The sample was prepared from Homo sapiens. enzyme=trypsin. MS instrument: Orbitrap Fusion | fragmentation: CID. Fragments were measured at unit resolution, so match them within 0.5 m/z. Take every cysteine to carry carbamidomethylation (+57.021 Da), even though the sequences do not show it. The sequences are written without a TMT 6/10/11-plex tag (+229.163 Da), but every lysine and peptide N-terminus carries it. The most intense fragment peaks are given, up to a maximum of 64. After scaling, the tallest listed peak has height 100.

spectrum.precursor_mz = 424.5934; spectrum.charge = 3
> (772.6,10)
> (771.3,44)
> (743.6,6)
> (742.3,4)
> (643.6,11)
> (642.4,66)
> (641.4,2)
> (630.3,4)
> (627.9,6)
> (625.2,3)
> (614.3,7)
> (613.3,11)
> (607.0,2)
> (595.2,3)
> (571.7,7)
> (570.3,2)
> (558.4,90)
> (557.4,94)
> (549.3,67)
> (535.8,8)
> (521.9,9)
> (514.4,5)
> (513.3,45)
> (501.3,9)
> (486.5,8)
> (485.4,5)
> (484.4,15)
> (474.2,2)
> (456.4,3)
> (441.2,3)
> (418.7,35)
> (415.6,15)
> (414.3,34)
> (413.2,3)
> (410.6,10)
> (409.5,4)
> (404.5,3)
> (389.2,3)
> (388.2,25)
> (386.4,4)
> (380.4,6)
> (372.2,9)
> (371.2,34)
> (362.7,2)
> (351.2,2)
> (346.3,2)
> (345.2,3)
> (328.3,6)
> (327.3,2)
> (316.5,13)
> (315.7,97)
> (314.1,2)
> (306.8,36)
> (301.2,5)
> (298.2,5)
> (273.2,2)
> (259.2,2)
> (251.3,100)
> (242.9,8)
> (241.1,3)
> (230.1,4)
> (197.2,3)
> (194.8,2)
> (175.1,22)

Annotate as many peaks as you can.
y4(2+): 251.3
y5(2+): 315.7
b8(2+): 549.3
b4: 642.4
b3: 513.3
b5: 771.3
precursor-H2O(3+): 418.7
y3-NH3 or y6-H2O(2+): 371.2
b2: 414.3
y3: 388.2
y1: 175.1
y4: 501.3
y8(2+): 486.5
y6(2+): 380.4
b3 isotope: 514.4
b1: 301.2
y5: 630.3
y3 isotope: 389.2
a1: 273.2

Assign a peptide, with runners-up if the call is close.
AIVEELGRR
ID confidence: 99%
Other possibilities: n/a

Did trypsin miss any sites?
The sequence shows 1: after R8.